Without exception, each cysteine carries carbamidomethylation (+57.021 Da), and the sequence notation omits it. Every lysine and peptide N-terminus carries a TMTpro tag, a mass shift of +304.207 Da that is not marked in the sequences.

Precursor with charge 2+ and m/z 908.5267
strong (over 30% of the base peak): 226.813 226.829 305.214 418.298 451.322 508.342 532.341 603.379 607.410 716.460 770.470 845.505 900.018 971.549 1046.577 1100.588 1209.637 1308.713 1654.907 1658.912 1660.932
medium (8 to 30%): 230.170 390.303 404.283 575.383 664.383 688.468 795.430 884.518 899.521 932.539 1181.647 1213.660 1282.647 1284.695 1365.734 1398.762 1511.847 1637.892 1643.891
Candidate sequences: {"LNAIESNYVGK": "firm, 99%"}
Mods: only the fixed ones; Formula: C69[13C]14H136N16[15N]4O24; Calculated monoisotopic mass: 1815.0387 Da; Backbone bonds with an ion: 10 of 10; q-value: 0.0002; Precursor neutral mass: 1815.039 Da; Residues whose order the peaks leave open: none
What each peak is: y(2) at 508.342 | b(3) at 603.379 | b(1) at 418.298 | b(4) at 716.460 | b(8) at 1209.637 | b(2) at 532.341 | y(7) at 1100.588 | b(5) at 845.505 | y(6) at 971.549 | b(9) at 1308.713 | b(7) at 1046.577 | y(3) at 607.410 | y(1) at 451.322 | precursor-NH3(2+) at 900.018 | y(4) at 770.470 | cleaved tag at 305.214 | b(6) at 932.539 | a(1) at 390.303 | a(4) at 688.468 | y(10) at 1398.762 | b(10) at 1365.734 | y(5) at 884.518 | a(8) at 1181.647 | y(8) at 1213.660 | y(9) at 1284.695 | precursor-H2O(2+) at 899.521 | a(3) at 575.383

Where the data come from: The protease used was trypsin. The experiment used Orbitrap Fusion Lumos as its mass spectrometer.